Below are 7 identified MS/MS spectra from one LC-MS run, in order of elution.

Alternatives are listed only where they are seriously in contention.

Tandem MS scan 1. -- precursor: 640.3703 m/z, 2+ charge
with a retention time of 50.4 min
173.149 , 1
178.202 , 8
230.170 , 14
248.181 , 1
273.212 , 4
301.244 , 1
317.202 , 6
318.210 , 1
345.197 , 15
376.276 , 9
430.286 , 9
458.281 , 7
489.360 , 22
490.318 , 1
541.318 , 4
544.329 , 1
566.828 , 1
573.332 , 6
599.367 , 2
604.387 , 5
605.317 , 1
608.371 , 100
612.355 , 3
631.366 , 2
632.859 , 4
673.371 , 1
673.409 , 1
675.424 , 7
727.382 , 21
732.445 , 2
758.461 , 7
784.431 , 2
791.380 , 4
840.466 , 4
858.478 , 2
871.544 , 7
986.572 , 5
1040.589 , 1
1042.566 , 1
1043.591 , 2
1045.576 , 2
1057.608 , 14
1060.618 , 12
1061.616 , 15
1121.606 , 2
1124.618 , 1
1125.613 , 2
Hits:
1. (+229.16)-DLM(+15.99)ADLK(+229.16) [99%]
Mass error: +0.1 ppm
Fragment ions: 376.28 = y1 | 489.36 = y2 | 604.39 = y3 | 675.42 = y4 | 345.20 = b1 | 458.28 = b2 | 605.32 = b3 | 791.38 = b5 | 758.46 = y5-CH4SO | 871.54 = y6-CH4SO | 541.32 = b3-CH4SO | 612.36 = b4-CH4SO | 727.38 = b5-CH4SO | 840.47 = b6-CH4SO | 317.20 = a1 | 430.29 = a2 | 608.37 = parent-CH4SO++ | 631.37 = parent-H2O++ | 230.17 = whole tag

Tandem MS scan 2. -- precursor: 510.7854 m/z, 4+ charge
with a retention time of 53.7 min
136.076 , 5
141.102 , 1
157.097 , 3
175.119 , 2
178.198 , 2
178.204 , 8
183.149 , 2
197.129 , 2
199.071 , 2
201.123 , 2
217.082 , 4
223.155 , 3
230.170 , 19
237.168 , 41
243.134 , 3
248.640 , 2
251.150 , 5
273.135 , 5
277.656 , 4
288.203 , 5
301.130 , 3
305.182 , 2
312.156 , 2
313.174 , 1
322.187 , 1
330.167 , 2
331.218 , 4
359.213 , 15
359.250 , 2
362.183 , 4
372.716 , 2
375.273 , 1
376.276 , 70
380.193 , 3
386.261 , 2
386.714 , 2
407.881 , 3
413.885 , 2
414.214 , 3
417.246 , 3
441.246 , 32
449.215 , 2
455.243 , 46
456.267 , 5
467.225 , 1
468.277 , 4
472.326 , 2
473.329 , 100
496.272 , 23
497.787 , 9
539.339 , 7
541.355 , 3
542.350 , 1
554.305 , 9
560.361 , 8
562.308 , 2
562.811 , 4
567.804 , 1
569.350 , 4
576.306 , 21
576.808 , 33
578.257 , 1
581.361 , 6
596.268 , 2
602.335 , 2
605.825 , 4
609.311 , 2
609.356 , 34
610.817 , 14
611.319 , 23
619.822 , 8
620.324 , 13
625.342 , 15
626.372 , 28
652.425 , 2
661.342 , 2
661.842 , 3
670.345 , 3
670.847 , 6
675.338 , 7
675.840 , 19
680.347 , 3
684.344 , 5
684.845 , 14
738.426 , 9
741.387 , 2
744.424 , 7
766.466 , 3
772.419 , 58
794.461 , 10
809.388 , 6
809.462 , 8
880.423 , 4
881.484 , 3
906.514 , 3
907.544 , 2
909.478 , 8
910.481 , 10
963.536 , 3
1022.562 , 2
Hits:
1. (+229.16)-EHLYHLESELSPK(+229.16) [99%]
Mass error: +1.5 ppm
Fragment ions: 376.28 = y1 | 473.33 = y2 | 237.17 = y2++ | 560.36 = y3 | 359.21 = b1 | 496.27 = b2 | 248.64 = b2++ | 609.36 = b3 | 305.18 = b3++ | 772.42 = b4 | 386.71 = b4++ | 909.48 = b5 | 455.24 = b5++ | 1022.56 = b6 | 576.31 = b7++ | 619.82 = b8++ | 684.34 = b9++ | 359.25 = y1-NH3 | 542.35 = y3-H2O | 610.82 = b8-H2O++ | 675.34 = b9-H2O++ | 331.22 = a1 | 468.28 = a2 | 581.36 = a3 | 744.42 = a4 | 881.48 = a5 | 199.07 = ES-H2O internal | 201.12 = LS internal | 217.08 = ES internal | 223.16 = HL-CO internal | 243.13 = LE internal | 251.15 = HL internal | 273.14 = YH-CO internal | 301.13 = YH internal | 312.16 = LES-H2O internal | 330.17 = LES internal | 362.18 = HLE-H2O internal | 380.19 = HLE internal | 414.21 = HLY internal | 467.23 = HLES internal | 136.08 = Y immonium | 230.17 = whole tag

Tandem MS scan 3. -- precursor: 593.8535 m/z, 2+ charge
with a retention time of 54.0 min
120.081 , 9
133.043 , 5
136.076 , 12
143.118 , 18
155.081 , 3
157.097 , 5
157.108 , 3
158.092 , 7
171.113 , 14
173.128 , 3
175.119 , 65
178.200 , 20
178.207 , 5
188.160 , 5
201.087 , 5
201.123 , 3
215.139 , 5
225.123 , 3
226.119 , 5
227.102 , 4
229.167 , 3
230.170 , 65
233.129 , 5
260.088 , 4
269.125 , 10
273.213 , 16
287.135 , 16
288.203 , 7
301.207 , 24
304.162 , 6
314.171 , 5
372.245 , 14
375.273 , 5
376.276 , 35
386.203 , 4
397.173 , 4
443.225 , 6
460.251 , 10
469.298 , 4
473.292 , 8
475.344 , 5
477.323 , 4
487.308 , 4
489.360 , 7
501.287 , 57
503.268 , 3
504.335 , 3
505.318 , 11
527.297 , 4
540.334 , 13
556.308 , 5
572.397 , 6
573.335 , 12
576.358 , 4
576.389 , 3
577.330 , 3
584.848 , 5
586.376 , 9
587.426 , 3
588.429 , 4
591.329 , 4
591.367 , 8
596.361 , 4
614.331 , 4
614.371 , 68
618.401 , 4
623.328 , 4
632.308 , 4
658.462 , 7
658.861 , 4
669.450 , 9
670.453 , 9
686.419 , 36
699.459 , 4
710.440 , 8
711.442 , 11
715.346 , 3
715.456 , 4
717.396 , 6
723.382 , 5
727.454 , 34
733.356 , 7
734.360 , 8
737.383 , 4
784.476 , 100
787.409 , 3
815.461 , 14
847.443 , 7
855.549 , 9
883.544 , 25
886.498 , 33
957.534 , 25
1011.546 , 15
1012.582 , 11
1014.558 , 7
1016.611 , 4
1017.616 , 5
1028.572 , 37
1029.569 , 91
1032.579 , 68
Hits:
1. (+229.16)-AAELLGVER [99%]
Mass error: +0.4 ppm
Fragment ions: 175.12 = y1 | 304.16 = y2 | 460.25 = y4 | 573.34 = y5 | 686.42 = y6 | 815.46 = y7 | 886.50 = y8 | 301.21 = b1 | 372.25 = b2 | 501.29 = b3 | 614.37 = b4 | 727.45 = b5 | 784.48 = b6 | 883.54 = b7 | 1012.58 = b8 | 157.11 = y1-H2O | 158.09 = y1-NH3 | 287.14 = y2-NH3 | 386.20 = y3-NH3 | 443.23 = y4-NH3 | 556.31 = y5-NH3 | 596.36 = b4-H2O | 273.21 = a1 | 473.29 = a3 | 586.38 = a4 | 699.46 = a5 | 855.55 = a7 | 584.85 = parent-H2O++ | 143.12 = LG-CO internal | 157.10 = GV internal | 171.11 = LG internal | 201.09 = AE internal | 314.17 = AEL internal | 230.17 = whole tag

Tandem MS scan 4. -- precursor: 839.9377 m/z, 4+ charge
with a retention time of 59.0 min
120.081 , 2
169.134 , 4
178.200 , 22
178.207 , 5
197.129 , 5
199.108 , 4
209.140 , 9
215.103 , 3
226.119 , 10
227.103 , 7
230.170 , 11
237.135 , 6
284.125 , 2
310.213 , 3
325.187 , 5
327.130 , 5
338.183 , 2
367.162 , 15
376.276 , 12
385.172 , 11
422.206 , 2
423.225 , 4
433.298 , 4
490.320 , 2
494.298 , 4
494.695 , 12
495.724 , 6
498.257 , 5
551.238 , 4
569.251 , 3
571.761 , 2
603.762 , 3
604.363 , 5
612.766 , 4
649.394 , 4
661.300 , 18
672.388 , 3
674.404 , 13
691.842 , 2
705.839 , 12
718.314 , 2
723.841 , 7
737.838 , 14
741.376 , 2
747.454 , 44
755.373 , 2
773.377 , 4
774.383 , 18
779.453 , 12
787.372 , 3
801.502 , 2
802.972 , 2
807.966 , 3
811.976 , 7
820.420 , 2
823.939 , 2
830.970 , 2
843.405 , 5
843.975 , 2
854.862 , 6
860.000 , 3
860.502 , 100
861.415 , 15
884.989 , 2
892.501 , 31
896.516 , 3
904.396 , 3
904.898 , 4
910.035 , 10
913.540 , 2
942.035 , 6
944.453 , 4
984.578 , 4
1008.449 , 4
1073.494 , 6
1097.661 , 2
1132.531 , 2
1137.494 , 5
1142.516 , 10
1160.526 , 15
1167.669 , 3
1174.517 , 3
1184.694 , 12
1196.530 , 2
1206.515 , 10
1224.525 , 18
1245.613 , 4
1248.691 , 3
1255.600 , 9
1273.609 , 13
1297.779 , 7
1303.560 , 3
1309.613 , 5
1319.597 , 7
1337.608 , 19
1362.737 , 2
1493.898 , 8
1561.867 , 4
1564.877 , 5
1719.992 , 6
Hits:
1. (+229.16)-DNSDLSM(+15.99)ESIHVPEPVISIAM(+15.99)RPSNK(+229.16) [99%]
Mass error: +1.8 ppm
Fragment ions: 376.28 = y1 | 490.32 = y2 | 674.40 = y4 | 1248.69 = y9 | 779.45 = y12++ | 843.98 = y13++ | 892.50 = y14++ | 942.04 = y15++ | 661.30 = b4 | 774.38 = b5 | 861.42 = b6 | 1008.45 = b7 | 1137.49 = b8 | 1224.53 = b9 | 1337.61 = b10 | 737.84 = b11++ | 787.37 = b12++ | 913.54 = y6-CH4SO | 984.58 = y7-CH4SO | 1097.66 = y8-CH4SO | 1184.69 = y9-CH4SO | 1297.78 = y10-CH4SO | 672.39 = y10-H2O++ | 1493.90 = y12-CH4SO | 747.45 = y12-CH4SO++ | 811.98 = y13-CH4SO++ | 1719.99 = y14-CH4SO | 860.50 = y14-CH4SO++ | 910.04 = y15-CH4SO++ | 843.41 = b6-H2O | 944.45 = b7-CH4SO | 1073.49 = b8-CH4SO | 1160.53 = b9-CH4SO | 1206.52 = b9-H2O | 1273.61 = b10-CH4SO | 1319.60 = b10-H2O | 1255.60 = b21-NH3++ | 1196.53 = a9 | 1309.61 = a10 | 823.94 = parent-CH4SO++++ | 310.21 = PVI internal | 338.18 = SIH internal | 423.23 = VPEP internal | 230.17 = whole tag

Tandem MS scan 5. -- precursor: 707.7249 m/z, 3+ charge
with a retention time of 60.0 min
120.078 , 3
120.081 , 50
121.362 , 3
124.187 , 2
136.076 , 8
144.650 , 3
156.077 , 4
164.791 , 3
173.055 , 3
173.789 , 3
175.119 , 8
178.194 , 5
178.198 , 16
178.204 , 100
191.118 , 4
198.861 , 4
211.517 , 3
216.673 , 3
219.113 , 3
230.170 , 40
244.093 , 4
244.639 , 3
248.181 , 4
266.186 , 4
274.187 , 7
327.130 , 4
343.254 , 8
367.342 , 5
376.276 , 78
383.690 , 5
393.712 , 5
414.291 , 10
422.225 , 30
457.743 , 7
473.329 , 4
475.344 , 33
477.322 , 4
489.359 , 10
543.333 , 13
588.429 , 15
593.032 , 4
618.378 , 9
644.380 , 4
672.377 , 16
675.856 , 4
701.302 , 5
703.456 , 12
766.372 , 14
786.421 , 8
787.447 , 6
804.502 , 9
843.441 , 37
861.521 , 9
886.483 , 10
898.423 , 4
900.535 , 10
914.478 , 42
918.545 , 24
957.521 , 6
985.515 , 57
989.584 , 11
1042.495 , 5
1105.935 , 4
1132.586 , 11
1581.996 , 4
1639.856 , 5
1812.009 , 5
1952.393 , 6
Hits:
1. (+229.16)-IAEENGAAFAGGTDLVK(+229.16) [99%]
Mass error: +0.4 ppm
Fragment ions: 376.28 = y1 | 475.34 = y2 | 588.43 = y3 | 703.46 = y4 | 804.50 = y5 | 861.52 = y6 | 918.55 = y7 | 989.58 = y8 | 343.25 = b1 | 414.29 = b2 | 543.33 = b3 | 672.38 = b4 | 786.42 = b5 | 843.44 = b6 | 914.48 = b7 | 985.52 = b8 | 1132.59 = b9 | 900.54 = y7-H2O | 644.38 = a4 | 886.48 = a7 | 957.52 = a8 | 191.12 = AF-CO internal | 219.11 = AF internal | 244.09 = EN internal | 120.08 = F immonium | 230.17 = whole tag

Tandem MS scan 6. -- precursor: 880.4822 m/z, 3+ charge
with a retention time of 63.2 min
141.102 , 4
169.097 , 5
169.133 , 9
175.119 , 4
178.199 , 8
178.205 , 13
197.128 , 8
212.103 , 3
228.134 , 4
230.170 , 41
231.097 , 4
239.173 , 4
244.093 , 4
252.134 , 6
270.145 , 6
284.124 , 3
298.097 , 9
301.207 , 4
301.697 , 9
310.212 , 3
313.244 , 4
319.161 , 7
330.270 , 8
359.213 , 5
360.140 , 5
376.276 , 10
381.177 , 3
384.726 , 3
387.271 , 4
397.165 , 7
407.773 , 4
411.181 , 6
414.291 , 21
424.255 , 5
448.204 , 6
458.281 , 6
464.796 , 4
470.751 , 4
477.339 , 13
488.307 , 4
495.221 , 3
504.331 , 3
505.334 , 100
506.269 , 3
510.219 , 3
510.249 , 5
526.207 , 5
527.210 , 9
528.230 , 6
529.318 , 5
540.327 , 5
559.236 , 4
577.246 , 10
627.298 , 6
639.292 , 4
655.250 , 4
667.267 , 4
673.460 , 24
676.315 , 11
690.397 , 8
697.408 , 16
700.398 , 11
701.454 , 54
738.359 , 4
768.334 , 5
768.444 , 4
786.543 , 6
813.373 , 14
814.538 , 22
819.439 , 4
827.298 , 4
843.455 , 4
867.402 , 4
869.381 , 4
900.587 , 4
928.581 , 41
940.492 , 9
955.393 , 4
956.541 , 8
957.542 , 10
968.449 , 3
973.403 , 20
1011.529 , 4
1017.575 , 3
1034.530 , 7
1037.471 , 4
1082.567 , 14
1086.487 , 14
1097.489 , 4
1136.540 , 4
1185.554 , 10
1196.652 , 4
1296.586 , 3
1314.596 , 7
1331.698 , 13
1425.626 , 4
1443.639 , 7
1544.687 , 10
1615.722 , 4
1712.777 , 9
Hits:
1. (+229.16)-AIPGEAGDAAILPSLSQEGQEK(+229.16) [90%]
Mass error: +1.1 ppm
Fragment ions: 376.28 = y1 | 690.40 = y4 | 819.44 = y5 | 1034.53 = y7 | 1331.70 = y10 | 301.21 = b1 | 414.29 = b2 | 697.41 = b5 | 768.44 = b6 | 940.49 = b8 | 1011.53 = b9 | 1082.57 = b10 | 230.17 = whole tag

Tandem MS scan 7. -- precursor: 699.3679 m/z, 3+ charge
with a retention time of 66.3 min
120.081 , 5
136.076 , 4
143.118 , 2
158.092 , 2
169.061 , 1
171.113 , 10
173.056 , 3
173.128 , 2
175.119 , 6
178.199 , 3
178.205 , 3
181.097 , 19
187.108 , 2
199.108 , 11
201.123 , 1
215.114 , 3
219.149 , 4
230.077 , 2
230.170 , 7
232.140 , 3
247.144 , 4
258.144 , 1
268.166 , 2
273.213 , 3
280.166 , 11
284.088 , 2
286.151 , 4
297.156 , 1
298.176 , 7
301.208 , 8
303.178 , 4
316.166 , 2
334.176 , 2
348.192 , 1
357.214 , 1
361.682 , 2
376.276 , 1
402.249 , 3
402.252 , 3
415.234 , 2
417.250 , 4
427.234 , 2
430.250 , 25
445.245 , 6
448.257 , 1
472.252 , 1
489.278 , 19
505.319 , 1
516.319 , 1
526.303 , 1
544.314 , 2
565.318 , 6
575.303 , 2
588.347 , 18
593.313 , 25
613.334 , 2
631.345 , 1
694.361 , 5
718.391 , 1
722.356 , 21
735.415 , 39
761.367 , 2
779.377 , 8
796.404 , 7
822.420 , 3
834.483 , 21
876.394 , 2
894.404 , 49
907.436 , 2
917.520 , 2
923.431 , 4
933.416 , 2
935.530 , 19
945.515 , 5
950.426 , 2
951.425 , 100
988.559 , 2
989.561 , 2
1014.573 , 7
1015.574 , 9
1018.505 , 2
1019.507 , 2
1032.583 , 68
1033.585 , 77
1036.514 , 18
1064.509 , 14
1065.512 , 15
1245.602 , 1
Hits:
1. (+229.16)-AEYEGDGIPTVFVSVAGR [99%]
Mass error: +1.4 ppm
Fragment ions: 175.12 = y1 | 232.14 = y2 | 303.18 = y3 | 402.25 = y4 | 489.28 = y5 | 588.35 = y6 | 735.42 = y7 | 834.48 = y8 | 935.53 = y9 | 1032.58 = y10 | 301.21 = b1 | 430.25 = b2 | 593.31 = b3 | 722.36 = b4 | 779.38 = b5 | 894.40 = b6 | 951.43 = b7 | 1064.51 = b8 | 158.09 = y1-NH3 | 215.11 = y2-NH3 | 286.15 = y3-NH3 | 472.25 = y5-NH3 | 718.39 = y7-NH3 | 917.52 = y9-H2O | 1014.57 = y10-H2O | 575.30 = b3-H2O | 761.37 = b5-H2O | 876.39 = b6-H2O | 933.42 = b7-H2O | 273.21 = a1 | 402.25 = a2 | 565.32 = a3 | 694.36 = a4 | 923.43 = a7 | 1036.51 = a8 | 143.12 = GI-CO internal | 171.11 = GI internal | 173.06 = GD internal | 173.13 = TV-CO internal | 181.10 = PT-H2O internal | 187.11 = VS internal | 199.11 = PT internal | 201.12 = TV internal | 219.15 = VF-CO internal | 230.08 = GDG internal | 247.14 = VF internal | 258.14 = SVA internal | 268.17 = GIP internal | 280.17 = PTV-H2O internal | 298.18 = PTV internal | 316.17 = FVS-H2O internal | 334.18 = FVS internal | 348.19 = TVF internal | 357.21 = VSVA internal | 445.25 = PTVF internal | 544.31 = PTVFV internal | 631.35 = PTVFVS internal | 120.08 = F immonium | 136.08 = Y immonium | 230.17 = whole tag | 1015.57 = y10-H2O iso1 | 1033.59 = y10 iso1 | 1065.51 = b8 iso1

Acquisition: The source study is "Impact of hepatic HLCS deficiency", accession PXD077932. Taxonomy: Mus musculus. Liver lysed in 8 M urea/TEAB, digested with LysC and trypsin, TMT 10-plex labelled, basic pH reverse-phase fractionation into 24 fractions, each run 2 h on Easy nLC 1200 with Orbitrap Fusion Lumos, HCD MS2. Experimental condition: run type: fraction series; material: liver; genotype: Hlcs floxed; time: 24 h fasted; tmt mix: eGFP-injected control and iCre-injected Hlcs liver knockout; fraction: 13. The enzyme used for digestion was trypsin. MS2 spectra: HCD, acquired on Orbitrap Fusion Lumos.